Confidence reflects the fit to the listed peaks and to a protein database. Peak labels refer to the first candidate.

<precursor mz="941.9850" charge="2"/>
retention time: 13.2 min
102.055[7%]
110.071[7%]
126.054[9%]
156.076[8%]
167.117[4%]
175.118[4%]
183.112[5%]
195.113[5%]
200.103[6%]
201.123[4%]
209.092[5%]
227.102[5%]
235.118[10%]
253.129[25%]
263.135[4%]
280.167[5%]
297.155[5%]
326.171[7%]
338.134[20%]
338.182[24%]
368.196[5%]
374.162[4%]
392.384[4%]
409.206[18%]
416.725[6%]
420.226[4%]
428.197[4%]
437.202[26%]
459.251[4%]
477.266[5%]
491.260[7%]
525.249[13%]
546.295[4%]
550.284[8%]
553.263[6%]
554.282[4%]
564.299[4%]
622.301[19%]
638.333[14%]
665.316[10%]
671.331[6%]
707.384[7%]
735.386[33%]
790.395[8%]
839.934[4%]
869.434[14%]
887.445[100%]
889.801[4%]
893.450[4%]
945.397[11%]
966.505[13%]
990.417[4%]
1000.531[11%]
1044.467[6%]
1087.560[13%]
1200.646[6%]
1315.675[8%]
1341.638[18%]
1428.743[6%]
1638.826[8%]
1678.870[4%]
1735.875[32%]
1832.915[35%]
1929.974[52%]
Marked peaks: [(102.055, "a1"), (209.092, "b2-H2O"), (227.102, "b2"), (326.171, "PEV internal"), (338.134, "b3-H2O"), (437.202, "b4-H2O"), (459.251, "y5-H2O"), (477.266, "y5"), (550.284, "b5-H2O"), (553.263, "PPESAA internal"), (554.282, "PEVLD internal"), (564.299, "y6"), (665.316, "b6-H2O"), (790.395, "y8"), (869.434, "y9-H2O"), (887.445, "y9"), (1000.531, "y10"), (1087.560, "y11"), (1200.646, "y12"), (1315.675, "y13"), (1428.743, "y14")]
First choice: EPEVLDLSLPPESAATSK, 99%
Elemental formula: C82H135N19O31
Precursor mass error: -0.9 ppm
Matched intensity: 37%
Backbone bonds with an ion: 10 of 17
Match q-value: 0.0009
Observed mass: 1881.955 Da
Residues the ladder does not order: E1-P2, E3-V4, P11-E12, A14-K18

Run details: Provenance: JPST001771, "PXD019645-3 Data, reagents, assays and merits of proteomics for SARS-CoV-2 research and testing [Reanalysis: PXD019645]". Experimental condition: material: cells. The protease used was trypsin. The spectra were recorded on Orbitrap Fusion Lumos.